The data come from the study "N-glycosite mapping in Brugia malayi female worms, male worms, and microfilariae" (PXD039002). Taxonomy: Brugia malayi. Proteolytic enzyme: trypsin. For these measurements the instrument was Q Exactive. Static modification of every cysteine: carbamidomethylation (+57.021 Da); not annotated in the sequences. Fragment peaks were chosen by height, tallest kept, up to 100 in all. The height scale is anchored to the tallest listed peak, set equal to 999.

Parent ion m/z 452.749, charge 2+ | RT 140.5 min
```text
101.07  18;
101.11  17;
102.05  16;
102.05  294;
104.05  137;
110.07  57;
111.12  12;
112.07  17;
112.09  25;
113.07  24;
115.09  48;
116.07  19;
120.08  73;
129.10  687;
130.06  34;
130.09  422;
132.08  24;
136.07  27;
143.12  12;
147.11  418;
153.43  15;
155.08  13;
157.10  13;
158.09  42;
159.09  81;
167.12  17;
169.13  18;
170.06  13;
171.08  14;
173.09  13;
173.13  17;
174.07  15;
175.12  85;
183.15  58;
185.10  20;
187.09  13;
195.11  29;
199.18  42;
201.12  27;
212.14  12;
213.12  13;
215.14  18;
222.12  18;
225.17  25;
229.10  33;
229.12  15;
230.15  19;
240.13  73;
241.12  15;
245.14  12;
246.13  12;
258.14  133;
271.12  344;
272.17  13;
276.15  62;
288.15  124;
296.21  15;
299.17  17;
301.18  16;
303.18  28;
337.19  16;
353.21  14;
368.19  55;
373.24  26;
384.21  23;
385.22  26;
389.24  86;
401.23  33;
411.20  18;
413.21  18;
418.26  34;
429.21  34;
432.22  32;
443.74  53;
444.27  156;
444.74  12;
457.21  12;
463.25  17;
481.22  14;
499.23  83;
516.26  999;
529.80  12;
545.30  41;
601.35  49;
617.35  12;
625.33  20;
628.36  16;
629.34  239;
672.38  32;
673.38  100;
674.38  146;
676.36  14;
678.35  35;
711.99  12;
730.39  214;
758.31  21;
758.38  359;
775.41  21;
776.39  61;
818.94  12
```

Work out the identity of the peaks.
147.11 y1; 276.15 y2; 389.24 y3; 617.35 y5; 288.15 b2; 401.23 b3; 516.26 b4; 629.34 b5; 758.38 b6; 129.10 y1-18; 130.09 y1-17; 258.14 y2-18; 271.12 b2-17; 384.21 b3-17; 499.23 b4-17; 373.24 a3; 601.35 a5; 730.39 a6; 443.74 precursor-18^2; 201.12 int. LD-28; 229.12 int. LD; 385.22 int. RLD; 101.11 imm(K); 102.05 imm(E); 104.05 imm(M); 112.09 imm(R-17)

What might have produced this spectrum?
MRLDLEK (good)

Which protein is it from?
BMA-MYO-3 (Bma-myo-3, A0A1P6BIP7), residues 1058 to 1064.

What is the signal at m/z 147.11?
You are looking at y1 at m/z 147.11, which corresponds to the last residue (K), charge 1+.

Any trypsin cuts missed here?
1 skipped, after R2.

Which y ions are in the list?
y1, y2, y3 and y5.